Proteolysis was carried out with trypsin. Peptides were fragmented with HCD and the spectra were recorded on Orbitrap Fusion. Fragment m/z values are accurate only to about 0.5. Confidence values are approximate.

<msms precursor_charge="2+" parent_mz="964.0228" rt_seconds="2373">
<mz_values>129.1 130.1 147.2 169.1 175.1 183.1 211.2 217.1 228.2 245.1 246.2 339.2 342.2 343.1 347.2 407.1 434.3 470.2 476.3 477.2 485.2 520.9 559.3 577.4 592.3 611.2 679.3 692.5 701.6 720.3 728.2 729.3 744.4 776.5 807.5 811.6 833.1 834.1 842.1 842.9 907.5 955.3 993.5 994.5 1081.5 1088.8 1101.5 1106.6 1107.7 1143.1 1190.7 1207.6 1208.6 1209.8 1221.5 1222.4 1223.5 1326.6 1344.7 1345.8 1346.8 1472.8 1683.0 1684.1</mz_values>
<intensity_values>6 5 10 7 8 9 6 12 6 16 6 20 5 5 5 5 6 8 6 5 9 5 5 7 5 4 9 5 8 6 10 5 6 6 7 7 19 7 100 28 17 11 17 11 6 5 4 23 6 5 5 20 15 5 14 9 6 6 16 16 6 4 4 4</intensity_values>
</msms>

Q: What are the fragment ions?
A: y1-H2O (129.1); y1 (147.2); a2 (217.1); y2-H2O (228.2); b2 (245.1); y2 (246.2); b3 (342.2); y3 (347.2); y4 (434.3); y6 (592.3); y7 (679.3); a6 (692.5); b6 (720.3); y14-H2O++ (728.2); y8 (807.5); y16-H2O++ or b16-NH3++ (833.1); y16++ (842.1); y17++ (907.5); p-H2O++ (955.3); y10 (993.5); y10 13C (994.5); y11 (1106.6); y11 13C (1107.7); y12-NH3 (1190.7); y12 (1207.6); y12 13C (1208.6); y13-H2O (1326.6); y13 (1344.7); y13 13C (1345.8); y14 (1472.8); y16 (1683.0); y16 13C (1684.1)

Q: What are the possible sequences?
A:
* IMPIQHTLSVQSASSTVK - 0.99

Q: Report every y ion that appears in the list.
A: y1, y2, y3, y4, y6, y7, y8, y10, y11, y12, y13, y14, y16 and y17.

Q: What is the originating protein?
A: MAP7 domain-containing protein 3 (MAP7D3, Q8IWC1), residues 542 to 559.

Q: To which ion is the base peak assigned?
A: That's y16++ at m/z 842.1, in other words the last 16 residues (PIQHTLSVQSASSTVK), charge 2+.